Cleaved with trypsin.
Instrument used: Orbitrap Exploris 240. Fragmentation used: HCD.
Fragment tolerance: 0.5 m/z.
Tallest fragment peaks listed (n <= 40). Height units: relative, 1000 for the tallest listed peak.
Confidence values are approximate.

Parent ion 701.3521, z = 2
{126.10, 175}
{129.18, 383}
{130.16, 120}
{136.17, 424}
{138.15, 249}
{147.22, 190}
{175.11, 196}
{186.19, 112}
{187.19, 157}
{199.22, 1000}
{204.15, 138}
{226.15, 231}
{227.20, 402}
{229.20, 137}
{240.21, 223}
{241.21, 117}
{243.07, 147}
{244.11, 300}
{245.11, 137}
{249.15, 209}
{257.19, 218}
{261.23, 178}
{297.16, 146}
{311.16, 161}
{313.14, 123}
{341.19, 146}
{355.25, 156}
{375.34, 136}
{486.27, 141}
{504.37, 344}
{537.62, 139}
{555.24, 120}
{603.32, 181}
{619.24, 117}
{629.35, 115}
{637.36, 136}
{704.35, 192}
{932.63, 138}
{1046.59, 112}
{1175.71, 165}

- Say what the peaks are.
  147.22 y1; 261.23 y2; 375.34 y3; 504.37 y4; 603.32 y5; 704.35 y6; 932.63 y8; 1046.59 y9; 1175.71 y10; 227.20 b2; 129.18 y1-H2O; 243.07 y2-H2O; 244.11 y2-NH3; 486.27 y4-H2O; 199.22 a2

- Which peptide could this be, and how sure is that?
  IIENNNTVENNK (high)